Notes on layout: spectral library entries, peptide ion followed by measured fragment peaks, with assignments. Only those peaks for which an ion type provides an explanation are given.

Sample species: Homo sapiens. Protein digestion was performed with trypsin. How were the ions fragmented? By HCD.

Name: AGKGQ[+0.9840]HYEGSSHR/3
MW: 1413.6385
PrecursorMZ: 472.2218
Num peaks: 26
101.071 4 a2
110.072 30 imm(H)
136.076 75 imm(Y)
175.119 33 y1
186.123 22 int GK
265.118 5 int YE-CO
272.135 7 y5^2
290.645 24 b6^2
293.112 5 int YE
324.130 17 int GQ[+0.9840]H
327.651 6 y6-H2O^2
399.209 4 y3
418.187 7 y7^2
429.534 4 y11^3
448.540 9 y12^3
486.715 26 y8^2
543.265 100 y5
552.287 7 a6
579.751 45 y10^2
580.282 39 b6
643.796 17 y11^2
654.293 9 y6-H2O
655.288 6 y6-NH3
672.308 84 y6
835.369 42 y7
972.423 4 y8
ID confidence: 99%

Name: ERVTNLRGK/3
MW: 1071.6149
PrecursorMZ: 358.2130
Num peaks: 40
102.055 14 a1
112.087 21 imm(R-NH3)
129.102 43 y1-H2O
130.087 25 y1-NH3
147.113 19 y1
186.124 8 y2-H2O
204.135 17 y2
216.098 5 int TN
234.632 16 b4-H2O^2
237.164 24 y4^2
268.141 55 b2-H2O
269.125 65 b2-NH3
286.151 90 b2
294.186 5 y5^2
315.199 16 y8^3
342.225 15 y3-H2O
343.210 31 y3-NH3
344.710 6 y6^2
352.209 52 parent-H2O^3
352.539 30 parent-NH3^3
360.236 44 y3
367.210 43 b3-H2O
385.220 53 b3
426.247 5 b7-H2O^2
426.740 6 b7-NH3^2
435.253 29 b7^2
455.308 7 y4-H2O
456.294 32 y4-NH3
458.273 16 a4
463.758 30 b8^2
468.257 38 b4-H2O
473.320 100 y4
486.268 43 b4
570.336 54 y5-NH3
582.301 6 b5-H2O
583.286 8 b5-NH3
587.362 64 y5
600.312 41 b5
671.385 13 y6-NH3
688.409 15 y6
ID confidence: 99%

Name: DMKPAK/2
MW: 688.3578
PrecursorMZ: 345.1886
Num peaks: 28
129.103 100 y1-H2O
130.087 22 y1-NH3
141.103 5 int PA-CO
147.114 34 y1
169.099 8 int PA
200.141 3 y2-H2O
213.641 1 y4-NH3^2
218.152 16 y2
219.082 52 a2
222.155 1 y4^2
226.157 4 int KP
229.066 3 b2-H2O
247.077 5 b2
260.145 7 int MK
287.675 53 y5^2
297.194 15 y3-H2O
315.205 96 y3
336.185 5 parent-H2O^2
336.676 13 parent-NH3^2
357.161 3 b3-H2O
375.172 3 b3
425.291 23 y4-H2O
426.278 6 y4-NH3
443.301 62 y4
472.224 3 b4
525.253 3 b5-H2O
543.264 10 b5
574.342 12 y5
ID confidence: 98%

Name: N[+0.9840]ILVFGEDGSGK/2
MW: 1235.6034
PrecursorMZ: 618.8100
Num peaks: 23
120.081 28 imm(F)
129.102 12 y1-H2O
130.087 3 y1-NH3
147.113 5 y1
185.165 19 int LV-CO
199.181 11 int IL-CO
201.123 50 a2
204.133 4 y2
213.159 14 int LV
219.149 5 int VF-CO
227.175 5 int IL
229.118 60 b2
247.144 3 int VF
342.202 49 b3
348.188 14 y4
441.271 3 b4
463.212 9 y5
592.265 8 y6
610.293 3 parent-NH3^2
649.276 39 y7
796.346 100 y8
895.417 45 y9
1008.496 31 y10
ID confidence: 99%